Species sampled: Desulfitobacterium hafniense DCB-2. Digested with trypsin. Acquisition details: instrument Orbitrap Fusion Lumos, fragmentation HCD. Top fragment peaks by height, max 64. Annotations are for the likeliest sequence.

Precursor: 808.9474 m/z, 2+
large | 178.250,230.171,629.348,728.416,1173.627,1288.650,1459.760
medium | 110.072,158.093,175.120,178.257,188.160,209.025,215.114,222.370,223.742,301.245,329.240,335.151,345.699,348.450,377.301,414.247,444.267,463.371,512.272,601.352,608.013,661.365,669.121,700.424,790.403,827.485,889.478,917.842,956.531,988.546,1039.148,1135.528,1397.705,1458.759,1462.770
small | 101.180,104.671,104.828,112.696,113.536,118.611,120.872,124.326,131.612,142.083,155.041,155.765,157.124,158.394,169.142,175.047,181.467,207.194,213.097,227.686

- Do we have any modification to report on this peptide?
  Yes. The peptide carries the following: a TMT 6/10/11-plex tag on the N-terminus and deamidation on N2.

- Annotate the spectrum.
  158.09 (y1-NH3); 175.12 (y1); 215.11 (y2-NH3); 230.17 (whole tag); 301.25 (a1); 329.24 (b1); 414.25 (y4-H2O); 444.27 (b2); 601.35 (a4); 629.35 (b4); 661.37 (y6); 700.42 (a5); 728.42 (b5); 790.40 (y7); 827.49 (b6); 889.48 (y8); 956.53 (b7); 988.55 (y9); 1173.63 (y11); 1288.65 (y12)

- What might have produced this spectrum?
  [+229.1629]-VN[+0.9840]GQVVETQSLGR [firm]